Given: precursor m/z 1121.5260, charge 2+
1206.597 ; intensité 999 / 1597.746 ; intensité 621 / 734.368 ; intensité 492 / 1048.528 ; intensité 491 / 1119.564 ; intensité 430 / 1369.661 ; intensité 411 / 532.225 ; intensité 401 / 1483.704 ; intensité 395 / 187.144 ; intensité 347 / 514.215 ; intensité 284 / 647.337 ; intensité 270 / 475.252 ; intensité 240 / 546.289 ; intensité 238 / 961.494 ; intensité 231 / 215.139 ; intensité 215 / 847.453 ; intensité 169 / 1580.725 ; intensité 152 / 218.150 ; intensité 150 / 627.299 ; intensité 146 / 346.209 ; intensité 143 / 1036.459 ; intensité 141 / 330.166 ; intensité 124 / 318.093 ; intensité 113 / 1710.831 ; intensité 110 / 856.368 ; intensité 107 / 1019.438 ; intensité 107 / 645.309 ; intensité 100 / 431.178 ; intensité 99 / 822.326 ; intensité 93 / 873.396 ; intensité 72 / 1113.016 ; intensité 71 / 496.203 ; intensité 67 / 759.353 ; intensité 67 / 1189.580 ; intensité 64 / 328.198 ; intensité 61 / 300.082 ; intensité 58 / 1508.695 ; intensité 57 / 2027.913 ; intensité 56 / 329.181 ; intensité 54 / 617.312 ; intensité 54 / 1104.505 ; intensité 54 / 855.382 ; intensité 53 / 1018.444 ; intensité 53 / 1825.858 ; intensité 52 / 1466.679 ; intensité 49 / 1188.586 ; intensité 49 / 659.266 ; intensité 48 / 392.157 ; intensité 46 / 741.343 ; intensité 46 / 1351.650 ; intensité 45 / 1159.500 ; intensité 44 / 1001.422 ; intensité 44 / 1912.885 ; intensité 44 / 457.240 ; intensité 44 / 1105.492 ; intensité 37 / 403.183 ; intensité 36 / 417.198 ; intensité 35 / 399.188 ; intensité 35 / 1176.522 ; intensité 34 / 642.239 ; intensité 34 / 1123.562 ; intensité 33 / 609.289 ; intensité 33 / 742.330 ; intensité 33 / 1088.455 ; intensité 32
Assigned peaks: {"y2 +AK": 218.150, "y3 +Q": 346.209, "y4 +E": 475.252, "y5 +A": 546.289, "y6 +T": 647.337, "y7 +S": 734.368, "y8 +L": 847.453, "y9 +N": 961.494, "y10 +S": 1048.528, "y11 +A": 1119.564, "y12 +S": 1206.597, "y13 +Y": 1369.661, "y14 +N": 1483.704, "y15 +N": 1597.746, "y16 +I": 1710.831, "y17 +D": 1825.858, "y18 +S": 1912.885, "y19 +D": 2027.913, "b2 +TI": 215.139, "b3 +D": 330.166, "b4 +S": 417.198, "b5 +D": 532.225, "b6 +I": 645.309, "b7 +N": 759.353, "b8 +N": 873.396, "b9 +Y": 1036.459, "b14": 1508.695, "y3-H2O": 328.198, "y3-NH3": 329.181, "y4-H2O": 457.240, "y12-H2O": 1188.586, "y12-NH3": 1189.580, "y13-H2O": 1351.650, "y14-NH3": 1466.679, "y15-NH3": 1580.725, "b4-H2O": 399.188, "b5-H2O": 514.215, "b6-H2O": 627.299, "b7-H2O": 741.343, "b7-NH3": 742.330, "b8-H2O": 855.382, "b8-NH3": 856.368, "b9-H2O": 1018.444, "b9-NH3": 1019.438, "b11-H2O": 1176.522, "a2": 187.144, "a6": 617.312, "p-NH3^2": 1113.016, "internal DSD-H2O": 300.082, "internal DSD": 318.093, "internal NNY": 392.157, "internal IDSD": 431.178}
Potential peptides:
1) TIDSDINNYSASNLSTAEQAK [99%]
Modified residues: none
Chemical formula: C92H148N26O39
Theoretical neutral mass: 2241.0397 Da
Matched intensity: 94%
Cleavages seen: 18 of 20
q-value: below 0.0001

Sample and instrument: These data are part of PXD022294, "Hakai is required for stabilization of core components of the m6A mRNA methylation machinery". The sample derives from Drosophila melanogaster. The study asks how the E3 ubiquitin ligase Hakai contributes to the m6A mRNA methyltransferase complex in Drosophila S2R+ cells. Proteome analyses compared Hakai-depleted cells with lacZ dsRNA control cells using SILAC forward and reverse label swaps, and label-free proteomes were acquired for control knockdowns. Experimental condition: strain: S2R+; material: cells; genotype: control knockdown (lacZ dsRNA). Proteolysis was carried out with trypsin. Note that the data were acquired on Q Exactive Plus with HCD fragmentation.